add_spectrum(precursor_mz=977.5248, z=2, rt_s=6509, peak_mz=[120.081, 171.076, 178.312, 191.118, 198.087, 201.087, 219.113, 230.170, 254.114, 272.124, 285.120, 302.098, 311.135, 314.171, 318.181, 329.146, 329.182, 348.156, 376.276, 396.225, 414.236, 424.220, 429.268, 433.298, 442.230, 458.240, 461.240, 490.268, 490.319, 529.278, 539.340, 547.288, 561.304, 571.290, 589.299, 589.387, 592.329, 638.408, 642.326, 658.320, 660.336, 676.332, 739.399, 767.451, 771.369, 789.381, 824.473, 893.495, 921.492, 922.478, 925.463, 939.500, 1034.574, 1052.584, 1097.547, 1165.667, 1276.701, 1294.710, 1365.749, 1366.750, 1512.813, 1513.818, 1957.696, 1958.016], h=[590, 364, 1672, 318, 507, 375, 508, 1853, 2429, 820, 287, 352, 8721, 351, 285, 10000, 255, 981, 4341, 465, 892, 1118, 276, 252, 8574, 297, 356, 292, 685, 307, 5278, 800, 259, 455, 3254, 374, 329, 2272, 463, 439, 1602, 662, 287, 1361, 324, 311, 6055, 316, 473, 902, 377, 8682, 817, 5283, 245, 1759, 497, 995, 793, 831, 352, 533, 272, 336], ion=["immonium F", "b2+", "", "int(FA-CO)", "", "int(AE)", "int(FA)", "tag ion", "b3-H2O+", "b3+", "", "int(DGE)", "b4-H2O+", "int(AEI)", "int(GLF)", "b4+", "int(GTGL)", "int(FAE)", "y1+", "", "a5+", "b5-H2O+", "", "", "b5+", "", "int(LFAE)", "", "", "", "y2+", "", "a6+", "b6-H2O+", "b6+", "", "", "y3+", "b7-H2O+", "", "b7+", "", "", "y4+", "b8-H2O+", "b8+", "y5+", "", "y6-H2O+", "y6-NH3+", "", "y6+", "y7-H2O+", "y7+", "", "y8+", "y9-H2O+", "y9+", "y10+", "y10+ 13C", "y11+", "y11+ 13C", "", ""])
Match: (ac)-AGTGLFAEILDGEVYK(tmt)
Confidence in the match: 99%
Runners-up: none close
Modified residues: acetylation on the N-terminus and a TMT 6/10/11-plex tag on K16
Formula: C87[13C]4H141N18[15N]O28
Theoretical neutral mass: 1953.0298 Da
Backbone bonds with an ion: 14 of 15
Neutral mass: 1953.035 Da

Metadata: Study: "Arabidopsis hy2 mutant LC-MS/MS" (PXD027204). Organism: Arabidopsis thaliana. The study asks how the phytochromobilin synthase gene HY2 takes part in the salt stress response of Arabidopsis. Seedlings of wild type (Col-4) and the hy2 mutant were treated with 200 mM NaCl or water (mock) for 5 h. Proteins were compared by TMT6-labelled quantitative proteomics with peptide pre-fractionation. Experimental condition: strain: Col-4; material: seedlings; genotype: wild type; medium: half-strength Murashige and Skoog, 1% sucrose, agar; fraction: 5. Cleavage enzyme: trypsin. MS2 spectra: HCD, acquired on Orbitrap Fusion Lumos.